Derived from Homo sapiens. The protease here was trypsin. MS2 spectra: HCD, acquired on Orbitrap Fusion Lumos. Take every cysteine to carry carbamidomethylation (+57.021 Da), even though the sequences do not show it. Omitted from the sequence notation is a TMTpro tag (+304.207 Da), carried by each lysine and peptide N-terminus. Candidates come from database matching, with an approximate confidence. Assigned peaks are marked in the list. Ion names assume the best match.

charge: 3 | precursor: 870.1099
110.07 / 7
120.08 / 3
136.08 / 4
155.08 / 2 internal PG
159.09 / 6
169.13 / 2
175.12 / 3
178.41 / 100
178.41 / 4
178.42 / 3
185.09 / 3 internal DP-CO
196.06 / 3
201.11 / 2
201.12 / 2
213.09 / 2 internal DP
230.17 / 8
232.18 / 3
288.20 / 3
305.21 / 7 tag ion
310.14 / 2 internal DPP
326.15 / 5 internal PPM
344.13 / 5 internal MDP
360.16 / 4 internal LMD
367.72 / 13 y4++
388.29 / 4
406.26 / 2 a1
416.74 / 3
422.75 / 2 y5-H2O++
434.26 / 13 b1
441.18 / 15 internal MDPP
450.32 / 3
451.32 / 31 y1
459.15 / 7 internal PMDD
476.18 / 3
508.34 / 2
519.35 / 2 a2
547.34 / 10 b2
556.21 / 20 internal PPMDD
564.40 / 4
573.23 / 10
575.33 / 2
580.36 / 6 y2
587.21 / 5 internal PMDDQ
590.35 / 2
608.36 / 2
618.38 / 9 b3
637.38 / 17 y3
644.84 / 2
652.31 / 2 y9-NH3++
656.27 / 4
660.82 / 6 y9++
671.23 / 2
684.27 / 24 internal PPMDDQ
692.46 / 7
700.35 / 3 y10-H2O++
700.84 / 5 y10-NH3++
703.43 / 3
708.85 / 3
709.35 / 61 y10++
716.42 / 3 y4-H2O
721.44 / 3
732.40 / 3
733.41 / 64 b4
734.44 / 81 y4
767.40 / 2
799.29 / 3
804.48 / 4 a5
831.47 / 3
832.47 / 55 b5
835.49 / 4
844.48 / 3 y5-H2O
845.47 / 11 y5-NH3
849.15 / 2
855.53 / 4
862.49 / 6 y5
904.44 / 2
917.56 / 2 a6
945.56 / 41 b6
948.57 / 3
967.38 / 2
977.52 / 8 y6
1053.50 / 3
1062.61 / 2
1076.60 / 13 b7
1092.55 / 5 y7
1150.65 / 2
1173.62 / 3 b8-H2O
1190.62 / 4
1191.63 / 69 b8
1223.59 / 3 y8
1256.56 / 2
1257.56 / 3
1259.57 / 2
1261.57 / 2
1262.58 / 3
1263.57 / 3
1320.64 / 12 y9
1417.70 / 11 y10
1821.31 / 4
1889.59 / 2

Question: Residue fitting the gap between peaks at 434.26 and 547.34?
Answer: The match is leucine or isoleucine (L/I): gap 113.08, residue mass 113.08.

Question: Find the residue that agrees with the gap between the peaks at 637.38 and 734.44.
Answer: The gap amounts to 97.06; the matching residue is proline (P) at residue mass 97.05.

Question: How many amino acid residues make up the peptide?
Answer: 18 residues in total.

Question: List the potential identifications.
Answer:
- ELADVLMDPPMDDQPGEK (99%)

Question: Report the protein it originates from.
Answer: Rab GTPase-activating protein 1 (RABGAP1, Q9Y3P9), residues 63 to 80.

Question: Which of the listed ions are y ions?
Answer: y1, y2, y3, y4, y5, y6, y7, y8, y9 and y10.

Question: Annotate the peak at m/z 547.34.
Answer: You are looking at b2 at m/z 547.34, which corresponds to the first 2 residues (EL), charge 1+.

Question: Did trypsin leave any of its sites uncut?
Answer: None.